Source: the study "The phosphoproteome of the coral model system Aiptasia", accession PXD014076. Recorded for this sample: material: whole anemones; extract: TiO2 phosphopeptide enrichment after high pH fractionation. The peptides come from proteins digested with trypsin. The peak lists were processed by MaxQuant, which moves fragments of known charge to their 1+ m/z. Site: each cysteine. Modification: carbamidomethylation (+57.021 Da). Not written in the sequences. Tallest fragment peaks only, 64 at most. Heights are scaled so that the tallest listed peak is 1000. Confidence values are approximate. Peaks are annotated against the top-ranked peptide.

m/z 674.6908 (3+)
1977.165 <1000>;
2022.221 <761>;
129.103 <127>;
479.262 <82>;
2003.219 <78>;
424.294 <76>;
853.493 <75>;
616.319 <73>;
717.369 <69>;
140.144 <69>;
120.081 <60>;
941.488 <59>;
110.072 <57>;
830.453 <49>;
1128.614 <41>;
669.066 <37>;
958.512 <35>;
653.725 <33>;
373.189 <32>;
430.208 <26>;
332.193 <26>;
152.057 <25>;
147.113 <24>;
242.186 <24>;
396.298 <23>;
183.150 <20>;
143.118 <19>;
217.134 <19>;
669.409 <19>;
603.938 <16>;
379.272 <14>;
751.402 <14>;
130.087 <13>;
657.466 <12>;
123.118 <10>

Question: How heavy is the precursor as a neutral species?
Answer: Neutral mass = 3 × (m/z − 1.00728) = 2021.051 Da.

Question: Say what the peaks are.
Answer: 129.103 -> y1-18, 479.262 -> y4, 424.294 -> b4-98, 853.493 -> b8-98, 616.319 -> y5, 717.369 -> y6, 120.081 -> imm. F, 941.488 -> y8-17, 110.072 -> imm. H, 830.453 -> y7, 1128.614 -> y10, 958.512 -> y8, 373.189 -> internal-PFQ, 430.208 -> internal-PFQG, 332.193 -> y3, 147.113 -> y1, 242.186 -> b2, 130.087 -> y1-17

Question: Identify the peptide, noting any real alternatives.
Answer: KLS(ph)IPFQGLQLTHFGQK
P(correct): 99%